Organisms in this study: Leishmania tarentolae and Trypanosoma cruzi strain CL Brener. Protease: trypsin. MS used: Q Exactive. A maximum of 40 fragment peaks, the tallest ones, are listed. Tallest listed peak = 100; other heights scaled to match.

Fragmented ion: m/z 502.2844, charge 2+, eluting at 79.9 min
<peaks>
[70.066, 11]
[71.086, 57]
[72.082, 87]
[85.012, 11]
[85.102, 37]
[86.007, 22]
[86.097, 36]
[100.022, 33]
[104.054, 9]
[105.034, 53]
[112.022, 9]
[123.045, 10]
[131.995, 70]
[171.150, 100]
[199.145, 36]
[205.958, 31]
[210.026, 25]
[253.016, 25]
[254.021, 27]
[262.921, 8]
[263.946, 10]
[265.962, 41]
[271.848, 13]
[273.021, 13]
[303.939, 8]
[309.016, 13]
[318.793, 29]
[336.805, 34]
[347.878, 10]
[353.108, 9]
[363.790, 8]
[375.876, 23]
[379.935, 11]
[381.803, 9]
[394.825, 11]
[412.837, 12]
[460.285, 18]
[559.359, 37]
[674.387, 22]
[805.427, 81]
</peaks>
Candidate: VVMDVTIAR - confident, 99%
Theoretical neutral mass: 1002.5532 Da | Precursor error: +1.0 ppm | Share of listed intensity explained: 38% | Cleavages seen: 4 of 8 | Measured neutral mass: 1002.554 Da | Order taken from the database: T6-R9
Matched peaks:
immonium V: 72.082
immonium L/I: 86.097
immonium M: 104.054
a(2)+: 171.150
b(2)+: 199.145
y(4)+: 460.285
y(5)+: 559.359
y(6)+: 674.387
y(7)+: 805.427